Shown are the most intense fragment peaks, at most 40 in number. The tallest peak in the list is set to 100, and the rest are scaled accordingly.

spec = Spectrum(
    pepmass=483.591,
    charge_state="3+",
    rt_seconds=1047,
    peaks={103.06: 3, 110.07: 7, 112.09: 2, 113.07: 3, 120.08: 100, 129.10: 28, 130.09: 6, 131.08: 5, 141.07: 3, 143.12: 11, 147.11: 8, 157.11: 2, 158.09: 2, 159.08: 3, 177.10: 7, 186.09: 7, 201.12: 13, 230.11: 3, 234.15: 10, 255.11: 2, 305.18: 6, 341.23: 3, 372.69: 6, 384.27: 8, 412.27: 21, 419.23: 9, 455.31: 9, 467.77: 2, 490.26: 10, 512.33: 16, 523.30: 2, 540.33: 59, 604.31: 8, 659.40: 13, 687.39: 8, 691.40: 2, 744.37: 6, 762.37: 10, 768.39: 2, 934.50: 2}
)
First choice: RALAAGFGTNANASK (very strong, 99%)
Modifications: none; Calculated monoisotopic mass: 1447.7532 Da; Bond coverage: 10 of 14; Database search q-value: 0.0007; Neutral mass: 1447.751 Da; Order taken from the database: R1-L3, A5-G6, G8-T9
Peaks accounted for:
112.09 → imm. R-NH3
120.08 → imm. F
129.10 → y1-H2O
130.09 → y1-NH3
131.08 → internal GT-CO
141.07 → internal GT-H2O
147.11 → y1
158.09 → internal NA-CO
159.08 → internal GT
186.09 → internal NA
234.15 → y2
305.18 → y3
341.23 → b3
372.69 → y8-H2O 2+
384.27 → a4
412.27 → b4
419.23 → y4
490.26 → y5
512.33 → a6
523.30 → b6-NH3
540.33 → b6
604.31 → y6
659.40 → a7
687.39 → b7
744.37 → y8-H2O
762.37 → y8

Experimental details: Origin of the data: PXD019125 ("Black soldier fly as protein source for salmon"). Source species: Salmo salar. Recorded for this sample: material: skin mucus; time: 7 weeks of feeding. Proteins were cut into peptides with trypsin. Fragmentation: HCD; instrument: Q Exactive.